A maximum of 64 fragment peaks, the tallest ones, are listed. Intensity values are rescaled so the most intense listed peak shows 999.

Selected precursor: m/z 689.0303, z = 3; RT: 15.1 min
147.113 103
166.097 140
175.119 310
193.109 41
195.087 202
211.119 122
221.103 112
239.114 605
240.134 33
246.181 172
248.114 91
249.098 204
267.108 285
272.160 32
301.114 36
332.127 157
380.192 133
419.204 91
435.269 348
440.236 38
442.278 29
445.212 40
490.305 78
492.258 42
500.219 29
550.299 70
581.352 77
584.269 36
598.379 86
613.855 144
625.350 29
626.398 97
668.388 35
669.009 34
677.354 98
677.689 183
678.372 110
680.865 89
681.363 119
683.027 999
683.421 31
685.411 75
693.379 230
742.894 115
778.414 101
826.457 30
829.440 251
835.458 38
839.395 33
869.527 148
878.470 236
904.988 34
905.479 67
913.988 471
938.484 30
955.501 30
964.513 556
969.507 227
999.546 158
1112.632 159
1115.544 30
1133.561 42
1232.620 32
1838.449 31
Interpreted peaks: 175.119 is y1 +R, 598.379 is y5, 685.411 is y6 +S, 869.527 is y8 +AL, 435.269 is y8 2+, 613.855 is y11 2+ +KND, 678.372 is y12 2+ +E, 742.894 is y13 2+ +E, 778.414 is y14 2+ +A, 878.470 is y16 2+ +SL, 913.988 is y17 2+ +A, 964.513 is y18 2+ +T, 239.114 is b2 +HT, 839.395 is b8, 581.352 is y5-NH3, 668.388 is y6-NH3, 904.988 is y17-H2O 2+, 905.479 is y17-NH3 2+, 955.501 is y18-H2O 2+, 221.103 is b2-H2O, 492.258 is b5-H2O, 211.119 is a2, 683.027 is parent-H2O 3+, 272.160 is internal ASL, 301.114 is internal NDA
Likeliest peptide: HTASLAEEKNDALSPAVRR
Estimated confidence: 0.99
Modifications: none; Chemical formula: C86H145N29O30; Theoretical neutral mass: 2064.0712 Da; Error: -1.0 ppm; Intensity explained: 56%; Bonds covered: 11 of 18; Taxon: Aliivibrio salmonicida; Precursor neutral mass: 2064.069 Da
Likely also present: EHLGLPNKEDVK (2+), giving 147.113 is y1, 246.181 is y2, 267.108 is b2, 380.192 is b3, 550.299 is b5, 829.440 is y7, 999.546 is y9, 1112.632 is y10, 1133.561 is b10, 1232.620 is b11

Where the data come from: The sample material stems from Aliivibrio salmonicida LFI1238. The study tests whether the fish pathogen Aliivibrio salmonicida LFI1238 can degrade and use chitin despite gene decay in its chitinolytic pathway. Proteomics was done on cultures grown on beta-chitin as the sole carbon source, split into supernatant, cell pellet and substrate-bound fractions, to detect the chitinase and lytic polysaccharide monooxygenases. Digested with trypsin. Mass spectrometer: Q Exactive. Fragmentation method: HCD.